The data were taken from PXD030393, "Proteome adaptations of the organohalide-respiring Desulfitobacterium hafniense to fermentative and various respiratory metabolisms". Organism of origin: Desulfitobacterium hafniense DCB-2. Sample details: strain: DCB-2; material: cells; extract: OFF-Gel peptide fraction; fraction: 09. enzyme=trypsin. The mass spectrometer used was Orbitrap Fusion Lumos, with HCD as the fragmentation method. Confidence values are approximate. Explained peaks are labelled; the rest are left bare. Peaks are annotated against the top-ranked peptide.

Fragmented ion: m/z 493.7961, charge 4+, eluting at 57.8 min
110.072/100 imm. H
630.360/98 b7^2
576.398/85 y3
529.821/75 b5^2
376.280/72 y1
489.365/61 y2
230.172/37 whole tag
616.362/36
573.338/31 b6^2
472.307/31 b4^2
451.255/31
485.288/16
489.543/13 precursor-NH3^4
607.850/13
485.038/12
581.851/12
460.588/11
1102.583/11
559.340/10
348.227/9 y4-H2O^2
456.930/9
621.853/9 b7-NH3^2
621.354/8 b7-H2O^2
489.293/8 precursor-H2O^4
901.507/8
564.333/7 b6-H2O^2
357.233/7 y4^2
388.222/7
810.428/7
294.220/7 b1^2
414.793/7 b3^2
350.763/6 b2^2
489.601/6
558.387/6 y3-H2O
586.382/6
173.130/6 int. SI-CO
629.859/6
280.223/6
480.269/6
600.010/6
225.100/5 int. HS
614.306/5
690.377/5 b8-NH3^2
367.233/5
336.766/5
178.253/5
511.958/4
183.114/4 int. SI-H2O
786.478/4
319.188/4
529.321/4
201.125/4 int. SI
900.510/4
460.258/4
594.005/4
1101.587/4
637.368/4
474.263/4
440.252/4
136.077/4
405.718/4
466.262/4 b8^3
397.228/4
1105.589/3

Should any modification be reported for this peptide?
Yes. What should be reported: a TMT 6/10/11-plex tag on the N-terminus, a TMT 6/10/11-plex tag on K1 and a TMT 6/10/11-plex tag on K11.

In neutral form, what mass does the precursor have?
1971.155 Da, obtained as 4 × (m/z − 1.00728).

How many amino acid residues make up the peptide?
It has 11 residues.

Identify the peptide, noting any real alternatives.
[TMT6plex]-K[TMT6plex]LQDDSNHSIK[TMT6plex], probability 0.99

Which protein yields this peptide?
Methyl-accepting chemotaxis sensory transducer with Cache sensor (Dhaf_3478, B8FQ35), residues 373 to 383.